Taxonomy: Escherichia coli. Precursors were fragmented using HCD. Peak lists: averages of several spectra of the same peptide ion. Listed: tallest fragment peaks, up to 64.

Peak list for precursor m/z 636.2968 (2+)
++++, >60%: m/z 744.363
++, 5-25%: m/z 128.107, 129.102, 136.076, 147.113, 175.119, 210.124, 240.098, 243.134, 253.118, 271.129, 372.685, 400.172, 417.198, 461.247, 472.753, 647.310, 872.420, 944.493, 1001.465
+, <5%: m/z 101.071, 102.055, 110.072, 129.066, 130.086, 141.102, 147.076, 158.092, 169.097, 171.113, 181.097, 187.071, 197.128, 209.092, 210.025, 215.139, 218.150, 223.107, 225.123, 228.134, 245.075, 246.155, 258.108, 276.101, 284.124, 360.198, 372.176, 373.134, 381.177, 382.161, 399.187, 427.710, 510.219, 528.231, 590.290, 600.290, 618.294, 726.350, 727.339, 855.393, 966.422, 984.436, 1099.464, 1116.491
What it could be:
1) [+42.0106]-LDEQPGETNAR (high)
Elemental formula: C51H82N16O22 | Explained intensity: 73% | Protein match: Protein YhgF (yhgF, P46837) | Location: 721-731
Explained peaks: y1 175.119; y2 246.155; y3 360.198; y4 461.247; y5 590.290; y6 647.310; y7 744.363; y7++ 372.685; y8 872.420; y9 1001.465; y10 1116.491; b2 271.129; b3 400.172; b4 528.231; y1-NH3 158.092; y7-H2O 726.350; y7-NH3 727.339; y8-NH3 855.393; y8-H2O++ 427.710; y9-NH3 984.436; y10-NH3 1099.464; b2-H2O 253.118; b3-H2O 382.161; b4-H2O 510.219; a1 128.107; a2 243.134; a3 372.176; int(GE) 187.071; int(EQ-H2O) 240.098; int(DE) 245.075; int(EQ) 258.108; int(PGE) 284.124; int(DEQ) 373.134; imm Q 101.071; imm E 102.055